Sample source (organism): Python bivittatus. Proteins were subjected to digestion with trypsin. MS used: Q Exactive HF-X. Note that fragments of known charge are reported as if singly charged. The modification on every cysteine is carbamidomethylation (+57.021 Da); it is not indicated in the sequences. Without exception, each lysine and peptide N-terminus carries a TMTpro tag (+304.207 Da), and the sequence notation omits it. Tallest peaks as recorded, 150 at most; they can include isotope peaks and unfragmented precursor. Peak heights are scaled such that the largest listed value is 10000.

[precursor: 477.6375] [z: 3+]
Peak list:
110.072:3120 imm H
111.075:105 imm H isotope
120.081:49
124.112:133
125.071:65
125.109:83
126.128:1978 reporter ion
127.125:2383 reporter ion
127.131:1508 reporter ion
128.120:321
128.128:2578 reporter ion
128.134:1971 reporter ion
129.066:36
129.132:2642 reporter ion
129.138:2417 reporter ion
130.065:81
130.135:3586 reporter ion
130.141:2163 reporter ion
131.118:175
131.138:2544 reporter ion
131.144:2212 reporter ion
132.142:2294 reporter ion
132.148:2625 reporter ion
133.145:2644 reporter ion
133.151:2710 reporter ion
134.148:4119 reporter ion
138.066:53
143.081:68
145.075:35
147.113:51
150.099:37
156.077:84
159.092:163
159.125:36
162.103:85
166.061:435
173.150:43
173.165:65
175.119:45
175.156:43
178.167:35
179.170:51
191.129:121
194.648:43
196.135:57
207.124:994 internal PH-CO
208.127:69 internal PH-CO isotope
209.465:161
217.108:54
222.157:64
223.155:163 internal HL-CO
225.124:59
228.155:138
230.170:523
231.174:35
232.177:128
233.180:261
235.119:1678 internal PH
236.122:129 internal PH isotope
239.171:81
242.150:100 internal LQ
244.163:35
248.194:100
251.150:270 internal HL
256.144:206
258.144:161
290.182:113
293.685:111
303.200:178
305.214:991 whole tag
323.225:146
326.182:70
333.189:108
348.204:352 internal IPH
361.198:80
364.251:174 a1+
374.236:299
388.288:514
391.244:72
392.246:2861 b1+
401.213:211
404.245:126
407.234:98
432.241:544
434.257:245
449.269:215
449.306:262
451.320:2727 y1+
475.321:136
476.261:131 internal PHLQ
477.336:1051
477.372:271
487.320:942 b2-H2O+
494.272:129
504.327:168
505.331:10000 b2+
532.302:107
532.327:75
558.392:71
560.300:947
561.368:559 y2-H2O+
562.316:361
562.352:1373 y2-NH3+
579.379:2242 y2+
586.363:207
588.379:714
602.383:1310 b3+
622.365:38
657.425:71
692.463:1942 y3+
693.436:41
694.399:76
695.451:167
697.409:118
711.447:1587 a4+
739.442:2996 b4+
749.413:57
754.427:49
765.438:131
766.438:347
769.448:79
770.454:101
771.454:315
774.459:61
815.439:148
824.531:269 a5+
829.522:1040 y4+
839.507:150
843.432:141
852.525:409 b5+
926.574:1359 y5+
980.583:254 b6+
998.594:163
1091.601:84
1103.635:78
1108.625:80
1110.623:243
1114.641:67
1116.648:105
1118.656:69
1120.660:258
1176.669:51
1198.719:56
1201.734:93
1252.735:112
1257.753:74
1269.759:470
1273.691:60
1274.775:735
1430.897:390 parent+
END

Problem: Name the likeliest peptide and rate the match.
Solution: {"SIPHLQK": 0.99}

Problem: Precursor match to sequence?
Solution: By calculation the m/z is 477.6374, which means an error of +0.3 ppm.

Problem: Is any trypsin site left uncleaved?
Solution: Count: 0.

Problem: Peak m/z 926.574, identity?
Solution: That's y5+ at m/z 926.574, in other words the last 5 residues (PHLQK), charge 1+.

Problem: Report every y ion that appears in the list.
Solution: y1, y2, y3, y4 and y5.